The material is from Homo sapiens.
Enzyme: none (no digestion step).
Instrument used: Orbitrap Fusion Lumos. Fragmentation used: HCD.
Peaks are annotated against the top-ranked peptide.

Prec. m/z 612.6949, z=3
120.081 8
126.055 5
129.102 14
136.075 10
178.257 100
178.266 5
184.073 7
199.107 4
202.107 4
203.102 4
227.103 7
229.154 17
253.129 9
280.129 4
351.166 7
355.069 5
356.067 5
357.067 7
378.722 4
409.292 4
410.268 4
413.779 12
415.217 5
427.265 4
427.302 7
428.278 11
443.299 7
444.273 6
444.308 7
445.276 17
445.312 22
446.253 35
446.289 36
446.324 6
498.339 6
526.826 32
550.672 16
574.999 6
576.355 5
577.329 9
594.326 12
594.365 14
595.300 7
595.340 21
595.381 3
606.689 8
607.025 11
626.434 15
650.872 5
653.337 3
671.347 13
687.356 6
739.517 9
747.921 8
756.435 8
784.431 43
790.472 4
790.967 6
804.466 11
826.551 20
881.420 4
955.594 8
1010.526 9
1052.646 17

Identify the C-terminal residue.
It is leucine or isoleucine (L/I).

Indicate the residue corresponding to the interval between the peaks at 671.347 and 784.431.
Taking the difference yields 113.084, in agreement with leucine or isoleucine (L/I), residue mass 113.084.

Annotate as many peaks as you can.
229.154 = y2 | 498.339 = y4 | 626.434 = y5 | 739.517 = y6 | 826.551 = y7 | 413.779 = y7^2 | 955.594 = y8 | 1052.646 = y9 | 526.826 = y9^2 | 550.672 = y14^3 | 671.347 = b6 | 784.431 = b7 | 1010.526 = b9 | 747.921 = b13^2 | 804.466 = b14^2 | 653.337 = b6-H2O | 756.435 = a7 | 606.689 = prec-H2O^3 | 607.025 = prec-H2O^3 iso1

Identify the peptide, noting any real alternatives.
1. GEQRISLPESLKRIPI [0.99]